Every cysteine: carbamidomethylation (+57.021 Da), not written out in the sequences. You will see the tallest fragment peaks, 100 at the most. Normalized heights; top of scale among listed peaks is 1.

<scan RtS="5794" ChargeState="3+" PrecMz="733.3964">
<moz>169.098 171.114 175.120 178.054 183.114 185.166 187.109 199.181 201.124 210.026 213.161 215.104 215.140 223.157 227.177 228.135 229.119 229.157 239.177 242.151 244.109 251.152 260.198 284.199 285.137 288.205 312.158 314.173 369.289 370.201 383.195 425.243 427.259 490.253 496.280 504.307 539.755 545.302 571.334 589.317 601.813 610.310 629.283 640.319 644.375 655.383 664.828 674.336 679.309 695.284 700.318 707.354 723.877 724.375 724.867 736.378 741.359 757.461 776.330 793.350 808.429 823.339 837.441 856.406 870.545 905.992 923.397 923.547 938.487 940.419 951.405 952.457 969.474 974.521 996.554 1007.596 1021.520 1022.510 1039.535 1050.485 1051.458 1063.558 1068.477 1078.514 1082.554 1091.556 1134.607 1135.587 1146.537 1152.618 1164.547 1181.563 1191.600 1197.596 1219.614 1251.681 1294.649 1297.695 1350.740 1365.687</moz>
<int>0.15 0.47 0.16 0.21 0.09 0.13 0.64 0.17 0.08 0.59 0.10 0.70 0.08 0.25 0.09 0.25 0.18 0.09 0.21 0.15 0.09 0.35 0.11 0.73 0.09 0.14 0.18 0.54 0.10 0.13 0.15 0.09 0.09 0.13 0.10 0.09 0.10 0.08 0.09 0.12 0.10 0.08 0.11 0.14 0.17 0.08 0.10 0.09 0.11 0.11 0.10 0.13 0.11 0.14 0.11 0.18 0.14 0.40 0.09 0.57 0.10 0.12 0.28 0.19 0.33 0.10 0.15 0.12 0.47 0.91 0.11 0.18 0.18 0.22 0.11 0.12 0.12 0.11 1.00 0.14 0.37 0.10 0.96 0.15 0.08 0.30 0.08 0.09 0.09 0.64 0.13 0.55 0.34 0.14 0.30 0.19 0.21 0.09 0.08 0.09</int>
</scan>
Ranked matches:
  HLHFVDVDDLHIIVQELR [99%]
Monoisotopic mass: 2197.1644 Da; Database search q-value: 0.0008; Taxon: Homo sapiens; Order taken from the database: H1-L2, F4-V7, Q15-E16
Explained peaks: y1 (175.12) | a2 (223.16) | b2 (251.15) | y2 (288.21) | b3-H2O (370.20) | y7-NH3++ (427.26) | y8++ (504.31) | b9++ (539.76) | y4 (545.30) | y5 (644.38) | b11++ (664.83) | y6 (757.46) | y7 (870.55) | y15++ (905.99) | y16++ (974.52) | y8 (1007.60) | y11 (1350.74)

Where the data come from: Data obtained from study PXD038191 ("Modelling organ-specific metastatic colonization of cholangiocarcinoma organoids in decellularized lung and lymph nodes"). Sample: Homo sapiens. Experimental condition: material: decellularized lung tissue. The digestion used trypsin. Note that the data were acquired on Orbitrap Fusion Lumos with HCD fragmentation.